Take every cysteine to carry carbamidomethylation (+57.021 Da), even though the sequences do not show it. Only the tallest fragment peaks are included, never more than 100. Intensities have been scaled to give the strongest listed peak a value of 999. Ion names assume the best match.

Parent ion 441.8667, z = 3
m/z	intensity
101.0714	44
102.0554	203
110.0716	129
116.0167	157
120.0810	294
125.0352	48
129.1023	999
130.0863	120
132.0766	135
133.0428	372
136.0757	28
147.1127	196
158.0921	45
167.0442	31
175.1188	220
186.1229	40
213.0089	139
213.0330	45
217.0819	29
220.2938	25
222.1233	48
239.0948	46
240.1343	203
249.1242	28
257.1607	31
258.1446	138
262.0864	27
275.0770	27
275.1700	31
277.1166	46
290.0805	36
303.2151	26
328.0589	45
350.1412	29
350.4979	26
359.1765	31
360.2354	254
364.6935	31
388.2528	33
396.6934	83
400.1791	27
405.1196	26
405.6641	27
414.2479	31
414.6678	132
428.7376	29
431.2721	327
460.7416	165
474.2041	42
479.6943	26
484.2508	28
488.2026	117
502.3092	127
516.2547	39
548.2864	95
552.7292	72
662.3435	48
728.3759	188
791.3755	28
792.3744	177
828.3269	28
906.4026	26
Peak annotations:
ion	m/z
y1	147.1127
y2	275.1700
y3	388.2528
y4	548.2864
y6	792.3744
y6^2	396.6934
y7^2	460.7416
b2	275.0770
y1-H2O	129.1023
y1-NH3	130.0863
y2-H2O	257.1607
y2-NH3	258.1446
y6-CH4SO	728.3759
y6-CH4SO^2	364.6935
y7-CH4SO^2	428.7376
y8-H2O^2	516.2547
imm. Q	101.0714
imm. E	102.0554
imm. C(cam)	133.0428
Possible peptides:
* NCEKPM(+15.99)CLQK [secure, 99%]
Elemental formula: C52H90N16O18S3; Backbone bonds with an ion: 7 of 9; Neutral mass: 1322.578 Da

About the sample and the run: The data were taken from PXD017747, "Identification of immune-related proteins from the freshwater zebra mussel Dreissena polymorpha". Source organism: Dreissena polymorpha. Proteins were subjected to digestion with trypsin. For these measurements the instrument was Q Exactive HF.